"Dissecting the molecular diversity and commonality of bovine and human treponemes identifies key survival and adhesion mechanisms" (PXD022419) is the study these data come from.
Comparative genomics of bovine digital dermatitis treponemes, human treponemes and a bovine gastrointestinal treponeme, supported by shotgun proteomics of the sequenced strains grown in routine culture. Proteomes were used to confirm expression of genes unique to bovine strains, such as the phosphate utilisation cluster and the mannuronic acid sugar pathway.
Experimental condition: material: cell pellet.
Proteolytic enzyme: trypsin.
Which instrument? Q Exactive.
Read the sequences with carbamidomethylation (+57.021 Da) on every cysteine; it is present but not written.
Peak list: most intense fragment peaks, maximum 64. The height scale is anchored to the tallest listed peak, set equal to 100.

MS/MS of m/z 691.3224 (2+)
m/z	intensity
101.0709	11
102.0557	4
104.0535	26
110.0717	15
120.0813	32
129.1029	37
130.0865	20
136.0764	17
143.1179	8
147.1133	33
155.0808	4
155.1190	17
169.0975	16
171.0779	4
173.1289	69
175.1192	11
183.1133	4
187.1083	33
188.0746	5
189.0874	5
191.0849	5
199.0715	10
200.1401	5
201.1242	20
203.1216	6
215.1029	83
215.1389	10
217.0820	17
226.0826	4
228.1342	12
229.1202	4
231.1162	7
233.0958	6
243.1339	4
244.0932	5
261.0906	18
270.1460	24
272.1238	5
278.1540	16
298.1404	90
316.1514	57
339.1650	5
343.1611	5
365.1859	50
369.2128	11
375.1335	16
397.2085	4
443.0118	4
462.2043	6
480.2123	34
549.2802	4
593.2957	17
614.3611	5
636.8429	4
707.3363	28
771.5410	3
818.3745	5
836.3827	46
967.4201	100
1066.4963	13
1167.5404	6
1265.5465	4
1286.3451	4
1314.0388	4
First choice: VDTVMENLDSMK
Confidence: confident
Modifications: none | Calculated mass: 1380.6265 Da | Bond coverage: 10 of 11 | Neutral mass: 1380.630 Da
Identified fragments:
102.0557  immonium E
104.0535  immonium M
129.1029  y1-18
130.0865  y1-17
147.1133  y1
173.1289  int(TV-28)
183.1133  int(TV-18)
187.1083  a2
189.0874  int(DT-28)
199.0715  int(DT-18)
200.1401  int(NL-28)
201.1242  int(TV)
203.1216  int(VM-28)
215.1029  b2
217.0820  int(DT)
226.0826  int(EN-18)
228.1342  int(NL)
229.1202  int(LD)
231.1162  int(VM)
233.0958  int(ME-28)
244.0932  int(EN)
261.0906  int(ME)
278.1540  y2
298.1404  b3-18
316.1514  b3
343.1611  int(NLD)
365.1859  y3
375.1335  int(MEN)
397.2085  b4-18
462.2043  y4-18
480.2123  y4
593.2957  y5
707.3363  y6
818.3745  y7-18
836.3827  y7
967.4201  y8
1066.4963  y9
1167.5404  y10
1265.5465  y11-17